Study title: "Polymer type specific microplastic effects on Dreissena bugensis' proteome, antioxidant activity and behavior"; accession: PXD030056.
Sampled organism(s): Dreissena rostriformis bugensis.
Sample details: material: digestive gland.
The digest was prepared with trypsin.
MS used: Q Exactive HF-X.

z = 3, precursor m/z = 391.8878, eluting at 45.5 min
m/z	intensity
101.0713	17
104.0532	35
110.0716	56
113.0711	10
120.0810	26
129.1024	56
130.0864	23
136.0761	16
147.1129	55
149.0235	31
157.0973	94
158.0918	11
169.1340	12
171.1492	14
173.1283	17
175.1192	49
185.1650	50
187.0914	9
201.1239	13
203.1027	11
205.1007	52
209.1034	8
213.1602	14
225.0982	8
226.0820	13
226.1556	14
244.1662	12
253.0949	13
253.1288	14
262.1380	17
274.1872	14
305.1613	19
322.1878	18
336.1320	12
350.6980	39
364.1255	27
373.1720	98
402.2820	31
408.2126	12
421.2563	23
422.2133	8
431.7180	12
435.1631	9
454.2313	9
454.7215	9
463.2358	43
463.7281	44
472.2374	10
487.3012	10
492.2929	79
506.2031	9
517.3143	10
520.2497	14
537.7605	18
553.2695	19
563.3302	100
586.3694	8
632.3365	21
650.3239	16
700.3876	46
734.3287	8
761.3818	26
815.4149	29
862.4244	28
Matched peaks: {"y1 +K": 147.11, "y3 +VR": 402.28, "y4 +D": 517.31, "y5 +D": 632.34, "y6 +E": 761.38, "y7 +T": 862.42, "y7^2+": 431.72, "b2 +LV": 213.16, "y1-H2O": 129.10, "y1-NH3": 130.09, "a2": 185.17}
Leading candidate: LVVTEDDVRK 99%
Mods: none
Calculated mass: 1172.6401 Da
Precursor mass error: +1.2 ppm
Bond coverage: 7 of 9
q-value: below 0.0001
Order not fixed by the main ion series: L1-V2, V8-R9